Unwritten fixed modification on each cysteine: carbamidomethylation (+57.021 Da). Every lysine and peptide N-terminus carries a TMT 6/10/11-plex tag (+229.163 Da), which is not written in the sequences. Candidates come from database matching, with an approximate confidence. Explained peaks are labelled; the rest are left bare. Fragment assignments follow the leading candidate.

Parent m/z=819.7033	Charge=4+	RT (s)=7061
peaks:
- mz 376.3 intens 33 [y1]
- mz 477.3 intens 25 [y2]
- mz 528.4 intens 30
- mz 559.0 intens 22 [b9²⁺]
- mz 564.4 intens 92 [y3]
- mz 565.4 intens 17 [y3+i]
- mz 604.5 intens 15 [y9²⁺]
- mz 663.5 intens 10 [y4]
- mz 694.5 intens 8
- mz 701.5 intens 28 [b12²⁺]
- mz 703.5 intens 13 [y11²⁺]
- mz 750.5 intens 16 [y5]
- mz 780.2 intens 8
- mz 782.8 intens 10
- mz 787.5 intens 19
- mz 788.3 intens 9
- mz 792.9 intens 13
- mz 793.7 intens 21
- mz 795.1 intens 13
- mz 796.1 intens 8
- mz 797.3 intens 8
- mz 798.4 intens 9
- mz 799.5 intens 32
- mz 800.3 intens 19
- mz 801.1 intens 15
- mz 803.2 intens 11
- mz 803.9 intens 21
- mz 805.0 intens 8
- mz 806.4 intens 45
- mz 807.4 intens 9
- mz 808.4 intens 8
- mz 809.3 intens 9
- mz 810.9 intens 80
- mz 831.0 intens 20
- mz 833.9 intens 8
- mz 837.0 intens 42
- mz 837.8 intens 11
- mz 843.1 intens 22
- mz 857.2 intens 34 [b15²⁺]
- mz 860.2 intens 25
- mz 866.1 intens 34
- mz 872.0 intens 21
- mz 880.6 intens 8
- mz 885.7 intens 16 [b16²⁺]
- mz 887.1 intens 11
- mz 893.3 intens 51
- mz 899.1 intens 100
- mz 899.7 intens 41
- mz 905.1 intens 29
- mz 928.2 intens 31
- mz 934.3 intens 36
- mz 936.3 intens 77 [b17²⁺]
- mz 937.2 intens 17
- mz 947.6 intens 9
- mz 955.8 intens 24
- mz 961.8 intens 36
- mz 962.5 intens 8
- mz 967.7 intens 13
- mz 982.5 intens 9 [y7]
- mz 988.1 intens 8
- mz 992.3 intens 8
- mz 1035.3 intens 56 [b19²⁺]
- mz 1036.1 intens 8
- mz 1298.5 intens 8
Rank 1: LSVGSVTSRPSTPTLGTPTPQTMSVSTK
Assignment confidence: 99%
Could also be: n/a
Modifications: only the fixed ones; Formula: C135[13C]8H245N35[15N]2O47S; Monoisotopic mass: 3274.7848 Da; Mass error: -0.2 ppm; Matched intensity: 31%; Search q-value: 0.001; Protein: Transcription initiation factor TFIID subunit 9 (TAF9, Q16594); Order taken from the database: L1-R9, P10-T12, P13-L15, P18-T19, P20-Q21, T22-M23

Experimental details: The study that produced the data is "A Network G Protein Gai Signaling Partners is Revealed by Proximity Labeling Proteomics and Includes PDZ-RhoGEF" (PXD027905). The analysed material came from Homo sapiens. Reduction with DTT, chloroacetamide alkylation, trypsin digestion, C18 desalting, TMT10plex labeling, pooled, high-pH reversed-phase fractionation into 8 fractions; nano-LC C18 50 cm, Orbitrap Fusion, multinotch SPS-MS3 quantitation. The proteins underwent trypsin digestion. Spectra were acquired by CID fragmentation; the instrument was Orbitrap Fusion. Fragment tolerance: 0.5 m/z.